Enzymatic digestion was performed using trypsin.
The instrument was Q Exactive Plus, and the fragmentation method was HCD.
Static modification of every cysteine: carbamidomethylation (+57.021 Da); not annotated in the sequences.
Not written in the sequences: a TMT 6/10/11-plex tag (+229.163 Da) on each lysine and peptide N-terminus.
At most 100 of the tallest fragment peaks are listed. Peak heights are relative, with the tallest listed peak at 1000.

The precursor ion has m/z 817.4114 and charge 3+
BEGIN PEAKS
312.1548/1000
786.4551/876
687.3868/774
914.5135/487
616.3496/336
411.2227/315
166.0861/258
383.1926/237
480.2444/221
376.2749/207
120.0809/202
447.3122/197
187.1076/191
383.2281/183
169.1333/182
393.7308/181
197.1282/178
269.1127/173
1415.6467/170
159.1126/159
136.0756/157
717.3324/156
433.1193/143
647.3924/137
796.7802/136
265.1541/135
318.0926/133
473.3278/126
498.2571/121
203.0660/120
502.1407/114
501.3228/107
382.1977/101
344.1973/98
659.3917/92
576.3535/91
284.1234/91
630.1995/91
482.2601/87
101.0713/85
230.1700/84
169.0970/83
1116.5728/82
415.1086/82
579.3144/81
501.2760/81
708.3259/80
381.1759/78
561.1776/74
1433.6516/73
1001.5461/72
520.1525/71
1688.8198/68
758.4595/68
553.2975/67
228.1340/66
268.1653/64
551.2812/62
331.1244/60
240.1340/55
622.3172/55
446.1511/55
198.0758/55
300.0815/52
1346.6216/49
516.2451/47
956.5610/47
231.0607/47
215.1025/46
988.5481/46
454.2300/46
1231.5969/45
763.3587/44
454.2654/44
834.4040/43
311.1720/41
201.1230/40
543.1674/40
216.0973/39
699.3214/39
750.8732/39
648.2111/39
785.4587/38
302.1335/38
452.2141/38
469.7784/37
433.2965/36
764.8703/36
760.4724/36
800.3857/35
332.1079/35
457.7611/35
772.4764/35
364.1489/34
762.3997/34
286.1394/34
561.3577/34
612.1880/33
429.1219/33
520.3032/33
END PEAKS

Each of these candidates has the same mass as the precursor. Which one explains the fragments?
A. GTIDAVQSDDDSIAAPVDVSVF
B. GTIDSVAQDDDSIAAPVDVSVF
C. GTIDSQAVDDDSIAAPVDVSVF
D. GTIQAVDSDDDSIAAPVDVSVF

A, which is GTIDAVQSDDDSIAAPVDVSVF.

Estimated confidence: 0.99
Peak identities:
* 166.0861 = y1 +F
* 265.1541 = y2 +V
* 762.3997 = y7
* 501.3228 = b3 +GTI
* 616.3496 = b4 +D
* 687.3868 = b5 +A
* 786.4551 = b6 +V
* 914.5135 = b7 +Q
* 1001.5461 = b8 +S
* 1116.5728 = b9 +D
* 1231.5969 = b10 +D
* 1346.6216 = b11 +D
* 1433.6516 = b12 +S
* 1688.8198 = b15 +IAA
* 1415.6467 = b12-18
* 473.3278 = a3
* 659.3917 = a5
* 758.4595 = a6
* 240.1340 = int AAP
* 268.1653 = int APV
* 284.1234 = int DVS-18
* 286.1394 = int DAV
* 300.0815 = int SDD-18
* 302.1335 = int DVS
* 312.1548 = int PVD
* 318.0926 = int SDD
* 331.1244 = int QSD
* 383.1926 = int APVD
* 411.2227 = int PVDV
* 433.1193 = int SDDD
* 446.1511 = int QSDD
* 498.2571 = int PVDVS
* 101.0713 = imm. Q
* 120.0809 = imm. F
* 230.1700 = whole tag